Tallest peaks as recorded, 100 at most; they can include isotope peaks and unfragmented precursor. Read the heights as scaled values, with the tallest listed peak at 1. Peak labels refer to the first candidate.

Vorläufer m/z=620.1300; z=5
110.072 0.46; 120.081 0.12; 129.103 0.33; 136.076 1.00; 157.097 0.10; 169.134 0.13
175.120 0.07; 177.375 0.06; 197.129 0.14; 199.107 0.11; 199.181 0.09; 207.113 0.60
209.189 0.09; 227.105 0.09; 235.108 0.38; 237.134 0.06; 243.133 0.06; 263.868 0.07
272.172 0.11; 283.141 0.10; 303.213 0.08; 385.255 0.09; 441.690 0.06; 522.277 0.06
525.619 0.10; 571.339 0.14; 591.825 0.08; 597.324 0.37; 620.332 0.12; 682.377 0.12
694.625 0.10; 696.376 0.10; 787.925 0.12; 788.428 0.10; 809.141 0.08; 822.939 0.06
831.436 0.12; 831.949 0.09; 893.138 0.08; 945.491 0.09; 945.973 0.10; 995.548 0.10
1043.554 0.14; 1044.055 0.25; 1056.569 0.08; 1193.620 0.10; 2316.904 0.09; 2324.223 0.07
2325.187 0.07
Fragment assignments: 110.07 [imm H], 136.08 [imm Y], 169.13 [int PV-CO], 175.12 [y(1)], 197.13 [int PV], 207.11 [a(2)], 235.11 [b(2)], 237.13 [int VH], 243.13 [int EL], 272.17 [y(2)], 283.14 [int PNA], 385.26 [y(3)], 525.62 [y(13)(3+)], 571.34 [y(4)], 597.32 [y(9)(2+)], 682.38 [y(11)(2+)], 787.93 [y(13)(2+)], 788.43 [y(13)(2+)+i], 822.94 [y(14)-NH3(2+)], 831.44 [y(14)(2+)], 893.14 [y(23)(3+)], 945.49 [y(16)(2+)], 1043.55 [y(18)(2+)], 1044.06 [y(18)(2+)+i], 1056.57 [y(8)], 1193.62 [y(9)]
Match: AYSPELIVHPVLDSPNAVHEVEKWLPR with an M+1 precursor - moderate

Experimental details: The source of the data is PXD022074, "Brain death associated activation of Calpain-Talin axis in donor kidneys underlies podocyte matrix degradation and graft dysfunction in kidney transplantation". Sample: Homo sapiens. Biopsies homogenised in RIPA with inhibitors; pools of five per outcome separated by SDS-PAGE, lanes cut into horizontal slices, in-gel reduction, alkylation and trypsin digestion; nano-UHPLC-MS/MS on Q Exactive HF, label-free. Sample details: run type: fraction series; material: kidney cortex biopsy, pooled; fraction: gel slice 17. The digest was prepared with trypsin. Mass spectrometer: Q Exactive HF.